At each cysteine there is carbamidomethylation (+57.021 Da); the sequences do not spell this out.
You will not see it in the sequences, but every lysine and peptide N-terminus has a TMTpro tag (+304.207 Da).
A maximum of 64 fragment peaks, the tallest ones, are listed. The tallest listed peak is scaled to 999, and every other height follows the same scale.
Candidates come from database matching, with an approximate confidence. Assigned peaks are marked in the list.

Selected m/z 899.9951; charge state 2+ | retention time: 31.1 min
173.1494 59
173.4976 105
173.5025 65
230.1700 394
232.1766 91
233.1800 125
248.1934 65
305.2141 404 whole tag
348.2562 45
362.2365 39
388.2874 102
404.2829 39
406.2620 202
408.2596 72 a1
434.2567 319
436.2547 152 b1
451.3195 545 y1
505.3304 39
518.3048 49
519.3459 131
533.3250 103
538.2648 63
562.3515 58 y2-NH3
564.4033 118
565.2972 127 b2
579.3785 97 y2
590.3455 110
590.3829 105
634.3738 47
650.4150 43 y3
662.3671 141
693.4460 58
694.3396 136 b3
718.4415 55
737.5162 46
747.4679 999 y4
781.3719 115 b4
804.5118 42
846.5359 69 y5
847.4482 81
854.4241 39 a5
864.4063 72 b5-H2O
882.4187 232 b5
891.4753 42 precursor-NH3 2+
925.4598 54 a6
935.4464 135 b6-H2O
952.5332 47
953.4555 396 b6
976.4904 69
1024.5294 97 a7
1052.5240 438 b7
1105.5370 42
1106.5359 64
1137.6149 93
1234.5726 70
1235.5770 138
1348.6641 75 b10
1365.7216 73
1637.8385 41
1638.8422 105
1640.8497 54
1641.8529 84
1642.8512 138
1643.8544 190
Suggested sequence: MEESTAVPAQK, 99%
Calculated monoisotopic mass: 1797.9792 Da; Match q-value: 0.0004; Protein: Presequence protease, mitochondrial (Pitrm1, A0A0G2K6D5); Position in protein: 290-300; Neutral mass: 1797.976 Da
Another precursor seems to contribute: EVEGQEEELK/2 at m/z 899.49, with 533.3250 (b2), 564.4033 (y2), 662.3671 (b3), 693.4460 (y3), 847.4482 (b5), 976.4904 (b6), 1105.5370 (b7), 1234.5726 (b8)

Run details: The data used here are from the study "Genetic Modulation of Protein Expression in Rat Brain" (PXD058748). Species of origin: Rattus norvegicus. The sample: material: whole brain. Proteins were cut into peptides with trypsin. These are HCD spectra acquired on Orbitrap Fusion.